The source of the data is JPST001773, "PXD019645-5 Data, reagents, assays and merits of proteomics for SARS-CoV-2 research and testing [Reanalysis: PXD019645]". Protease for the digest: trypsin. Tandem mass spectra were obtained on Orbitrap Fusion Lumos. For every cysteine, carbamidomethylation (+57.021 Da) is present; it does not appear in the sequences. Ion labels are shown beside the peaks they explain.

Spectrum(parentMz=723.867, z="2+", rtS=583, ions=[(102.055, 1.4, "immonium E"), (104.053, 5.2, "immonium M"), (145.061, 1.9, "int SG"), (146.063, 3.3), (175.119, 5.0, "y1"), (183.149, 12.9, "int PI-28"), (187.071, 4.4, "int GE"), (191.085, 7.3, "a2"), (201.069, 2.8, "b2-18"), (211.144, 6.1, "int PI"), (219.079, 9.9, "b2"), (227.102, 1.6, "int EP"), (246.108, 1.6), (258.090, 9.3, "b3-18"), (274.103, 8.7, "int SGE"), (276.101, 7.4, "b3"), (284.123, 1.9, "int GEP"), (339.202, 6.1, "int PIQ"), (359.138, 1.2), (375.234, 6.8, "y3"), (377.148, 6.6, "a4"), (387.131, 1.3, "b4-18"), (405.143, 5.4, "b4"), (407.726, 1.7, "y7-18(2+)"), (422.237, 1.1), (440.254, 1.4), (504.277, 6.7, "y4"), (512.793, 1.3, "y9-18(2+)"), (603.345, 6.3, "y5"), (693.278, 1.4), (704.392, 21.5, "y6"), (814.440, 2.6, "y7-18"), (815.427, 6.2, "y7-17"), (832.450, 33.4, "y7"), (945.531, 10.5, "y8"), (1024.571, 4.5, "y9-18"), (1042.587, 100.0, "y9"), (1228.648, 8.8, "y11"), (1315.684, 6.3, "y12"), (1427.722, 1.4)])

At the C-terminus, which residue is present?
R, arginine.

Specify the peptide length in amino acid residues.
Residues: 13.

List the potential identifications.
MSGEPIQTVESIR 99%

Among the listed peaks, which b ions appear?
b2, b3 and b4.

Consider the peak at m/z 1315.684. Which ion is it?
The peak at m/z 1315.684 comes from y12, that is, the last 12 residues (SGEPIQTVESIR), charge 1+.

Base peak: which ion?
At m/z 1042.587: y9, corresponding to the last 9 residues (PIQTVESIR), charge 1+.

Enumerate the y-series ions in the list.
y1, y3, y4, y5, y6, y7, y8, y9, y11 and y12.